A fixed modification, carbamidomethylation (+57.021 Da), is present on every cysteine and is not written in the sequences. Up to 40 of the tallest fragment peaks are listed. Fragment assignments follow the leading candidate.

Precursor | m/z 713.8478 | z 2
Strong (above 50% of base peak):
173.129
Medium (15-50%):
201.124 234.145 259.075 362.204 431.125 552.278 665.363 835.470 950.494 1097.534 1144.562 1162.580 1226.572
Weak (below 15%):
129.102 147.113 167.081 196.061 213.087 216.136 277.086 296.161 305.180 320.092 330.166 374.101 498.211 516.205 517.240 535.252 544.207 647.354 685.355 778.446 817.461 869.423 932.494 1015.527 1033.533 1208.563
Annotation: {"y1": 147.113, "y2": 234.145, "y3": 305.180, "y4": 362.204, "y5": 552.278, "y6": 665.363, "y7": 778.446, "y8": 835.470, "y9": 950.494, "y10": 1097.534, "y11": 1226.572, "b2": 201.124, "b3": 330.166, "y1-18": 129.102, "y2-18": 216.136, "y5-17": 535.252, "y6-18": 647.354, "y8-18": 817.461, "y10-64": 1033.533, "y11-64": 1162.580, "y11-18": 1208.563, "a2": 173.129, "internal-EM[+15.9949]-18": 259.075, "internal-EM[+15.9949]": 277.086, "internal-M[+15.9949]DG": 320.092}
Candidate peptides:
- SIEM[+15.9949]DGLLW[+3.9949]GASK (prob. 0.90)
Chemical formula: C61H99N15O22S; Calculated monoisotopic mass: 1425.6810 Da; Precursor mass error: +0.0 ppm; Intensity explained: 79%; Bonds covered: 11 of 12; Source protein: Elongation factor 1-beta' (LOC113507643, A0A7E5WZM8); Position in protein: 163-175; Species: Trichoplusia ni; Neutral mass: 1425.681 Da

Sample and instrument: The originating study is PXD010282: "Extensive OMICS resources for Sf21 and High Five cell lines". The study covers Spodoptera frugiperda and Trichoplusia ni. The sample: strain: High Five; material: cells; extract: tryptic peptides, high pH reversed-phase prefractionated; method: MaxQuant Andromeda peak list, HCD FTMS. Proteins were proteolysed with trypsin. These are deconvoluted peaks, so an ion of higher charge, the precursor included, can appear at its 1+ m/z.